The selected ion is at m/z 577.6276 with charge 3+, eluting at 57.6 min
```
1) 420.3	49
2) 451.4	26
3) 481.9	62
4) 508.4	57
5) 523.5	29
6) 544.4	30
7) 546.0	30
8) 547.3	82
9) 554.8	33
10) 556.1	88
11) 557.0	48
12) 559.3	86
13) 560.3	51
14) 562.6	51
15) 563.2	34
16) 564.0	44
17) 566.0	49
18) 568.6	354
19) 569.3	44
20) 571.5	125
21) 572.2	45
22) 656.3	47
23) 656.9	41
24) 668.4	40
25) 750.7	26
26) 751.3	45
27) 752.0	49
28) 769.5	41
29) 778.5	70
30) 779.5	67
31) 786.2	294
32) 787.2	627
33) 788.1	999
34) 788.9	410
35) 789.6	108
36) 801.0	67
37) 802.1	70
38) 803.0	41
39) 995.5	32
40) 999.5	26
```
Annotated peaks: 451.4 = y1 | 508.4 = y2 | 668.4 = y3 | 769.5 = y4 | 420.3 = b1 | 481.9 = b5++ | 559.3 = b2-NH3
Call: (+304.21)-DRPC(+57.02)ETC(+57.02)GK(+304.21)
Probability correct: 90%
Mods: a TMTpro tag on the N-terminus, carbamidomethylation on C4, carbamidomethylation on C7 and a TMTpro tag on K9
Calculated monoisotopic mass: 1729.8737 Da
Error: -7.3 ppm
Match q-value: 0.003
Source protein: DNA-directed RNA polymerase III subunit RPC1 (POLR3A, O14802)
Measured neutral mass: 1729.861 Da
Residues the ladder does not order: R2-E5

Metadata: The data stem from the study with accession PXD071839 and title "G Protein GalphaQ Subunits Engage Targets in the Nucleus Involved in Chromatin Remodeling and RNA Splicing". This one is from Homo sapiens. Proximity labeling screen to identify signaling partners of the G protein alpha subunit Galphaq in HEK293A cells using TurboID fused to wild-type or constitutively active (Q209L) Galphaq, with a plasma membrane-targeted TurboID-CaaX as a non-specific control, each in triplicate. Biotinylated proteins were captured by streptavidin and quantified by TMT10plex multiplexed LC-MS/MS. Sample details: strain: HEK293A; material: cells; extract: streptavidin pulldown of biotinylated proteins; multiplexed conditions: Galphaq(Q209L)-TurboID, Galphaq(wild type)-TurboID, TurboID-CaaX control. Peptides were generated by digestion with trypsin. Spectra were recorded on Orbitrap Fusion using CID fragmentation. Fragment masses are of low resolution, good to about 0.5 m/z.